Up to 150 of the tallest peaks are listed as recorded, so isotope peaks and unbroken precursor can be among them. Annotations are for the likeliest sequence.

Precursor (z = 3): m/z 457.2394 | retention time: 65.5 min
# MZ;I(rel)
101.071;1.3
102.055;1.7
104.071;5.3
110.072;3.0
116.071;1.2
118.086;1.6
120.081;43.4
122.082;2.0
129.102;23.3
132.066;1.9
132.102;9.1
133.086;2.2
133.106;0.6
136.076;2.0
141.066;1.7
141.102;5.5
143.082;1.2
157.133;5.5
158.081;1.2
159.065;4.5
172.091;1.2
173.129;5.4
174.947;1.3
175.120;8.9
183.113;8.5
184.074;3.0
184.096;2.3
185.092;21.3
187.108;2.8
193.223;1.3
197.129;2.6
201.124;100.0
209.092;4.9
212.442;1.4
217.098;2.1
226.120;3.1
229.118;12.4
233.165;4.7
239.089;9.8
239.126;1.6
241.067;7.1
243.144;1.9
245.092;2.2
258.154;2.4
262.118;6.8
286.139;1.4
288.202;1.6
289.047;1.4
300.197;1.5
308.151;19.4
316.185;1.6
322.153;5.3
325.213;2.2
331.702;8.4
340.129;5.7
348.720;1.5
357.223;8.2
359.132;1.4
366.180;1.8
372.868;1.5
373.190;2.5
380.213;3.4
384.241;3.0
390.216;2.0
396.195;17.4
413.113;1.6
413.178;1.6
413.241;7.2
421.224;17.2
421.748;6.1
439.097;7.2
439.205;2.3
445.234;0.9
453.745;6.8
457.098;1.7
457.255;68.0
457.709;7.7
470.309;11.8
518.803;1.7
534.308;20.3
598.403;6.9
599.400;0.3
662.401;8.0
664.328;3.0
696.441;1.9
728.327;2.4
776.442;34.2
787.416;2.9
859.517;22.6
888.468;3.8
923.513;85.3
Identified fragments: [(120.081, "imm(F)"), (175.120, "y1"), (258.154, "y2-CH4SO"), (322.153, "y2"), (331.702, "y5++"), (357.223, "y3-CH4SO"), (380.213, "y6-NH3++"), (390.216, "int. FNK"), (421.224, "y3"), (453.745, "y7-NH3++"), (470.309, "y4-CH4SO"), (518.803, "y8++"), (534.308, "y4"), (598.403, "y5-CH4SO"), (662.401, "y5"), (776.442, "y6"), (859.517, "y7-CH4SO"), (923.513, "y7")]
Leading candidate: MSDLFNKLVM[Oxidation]R [99%]
Formula: C59H100N16O17S2; Matched intensity: 39%; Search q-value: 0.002; Neutral mass: 1368.696 Da

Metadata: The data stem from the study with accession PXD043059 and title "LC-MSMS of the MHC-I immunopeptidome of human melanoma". Species: Homo sapiens. Take into account that no protease digestion was applied to these peptides. Measured on orbitrap.